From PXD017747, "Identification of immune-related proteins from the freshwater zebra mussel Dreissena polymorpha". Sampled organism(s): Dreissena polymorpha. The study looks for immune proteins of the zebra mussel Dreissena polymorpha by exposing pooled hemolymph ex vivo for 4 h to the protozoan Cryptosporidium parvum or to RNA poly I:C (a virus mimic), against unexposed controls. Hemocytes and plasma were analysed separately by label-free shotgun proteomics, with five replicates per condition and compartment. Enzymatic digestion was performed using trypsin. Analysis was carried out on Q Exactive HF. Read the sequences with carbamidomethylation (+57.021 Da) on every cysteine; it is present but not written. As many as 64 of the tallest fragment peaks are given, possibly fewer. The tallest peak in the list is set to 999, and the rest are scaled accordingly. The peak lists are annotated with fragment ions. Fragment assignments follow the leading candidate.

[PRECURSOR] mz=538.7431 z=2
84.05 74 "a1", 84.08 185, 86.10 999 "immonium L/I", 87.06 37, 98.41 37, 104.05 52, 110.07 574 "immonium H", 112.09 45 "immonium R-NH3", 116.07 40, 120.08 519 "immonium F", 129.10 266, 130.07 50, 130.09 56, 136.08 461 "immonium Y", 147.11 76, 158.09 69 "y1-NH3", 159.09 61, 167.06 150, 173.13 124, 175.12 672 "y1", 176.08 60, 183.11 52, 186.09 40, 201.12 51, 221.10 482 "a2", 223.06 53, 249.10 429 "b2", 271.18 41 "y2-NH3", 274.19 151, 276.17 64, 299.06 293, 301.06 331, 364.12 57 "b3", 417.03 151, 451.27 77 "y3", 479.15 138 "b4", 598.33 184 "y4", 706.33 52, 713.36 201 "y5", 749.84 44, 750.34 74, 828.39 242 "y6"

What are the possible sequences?
  [-17.0265]-QHDDFYLR, 99%

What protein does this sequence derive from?
Fibrinogen C-terminal domain-containing protein (DPMN_145830, A0A9D4IXW7), residues 115 to 122 (not unique: other genes encoding it, 1).

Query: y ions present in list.
y1, y3, y4, y5 and y6.

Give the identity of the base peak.
For m/z 86.10, the assignment is immonium L/I: the immonium ion of leucine or isoleucine.